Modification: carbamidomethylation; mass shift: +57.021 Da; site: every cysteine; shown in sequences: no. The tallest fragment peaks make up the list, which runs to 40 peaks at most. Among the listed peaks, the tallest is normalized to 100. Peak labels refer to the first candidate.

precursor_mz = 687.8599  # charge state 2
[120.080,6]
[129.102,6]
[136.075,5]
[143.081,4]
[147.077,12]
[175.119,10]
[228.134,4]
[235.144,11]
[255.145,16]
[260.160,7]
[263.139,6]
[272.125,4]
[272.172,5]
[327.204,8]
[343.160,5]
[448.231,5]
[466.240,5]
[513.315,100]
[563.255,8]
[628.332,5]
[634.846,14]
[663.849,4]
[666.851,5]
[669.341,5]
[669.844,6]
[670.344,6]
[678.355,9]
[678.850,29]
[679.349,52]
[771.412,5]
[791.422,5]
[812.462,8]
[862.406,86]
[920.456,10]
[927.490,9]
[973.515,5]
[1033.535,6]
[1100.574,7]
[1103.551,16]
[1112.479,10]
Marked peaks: y1 +R (175.12), y2 +P (272.17), y5 +LGA (513.32), y8 +ALD (812.46), y9 +D (927.49), b4 (448.23), b5 +D (563.26), b8 +ALD (862.41), b11 +LGA (1103.55), y2-NH3 (255.15), precursor-H2O++ (678.85), precursor-NH3++ (679.35), imm. F (120.08)
Peptide candidates:
#1 FGSRDALDLGAPR: high
Modifications: none
Formula: C59H95N19O19
Monoisotopic mass: 1373.7052 Da
Precursor mass error: +0.1 ppm
Share of listed intensity explained: 66%

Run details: Sample details: run type: standard. MS2 fragmentation method: HCD. Source: synthetic peptides.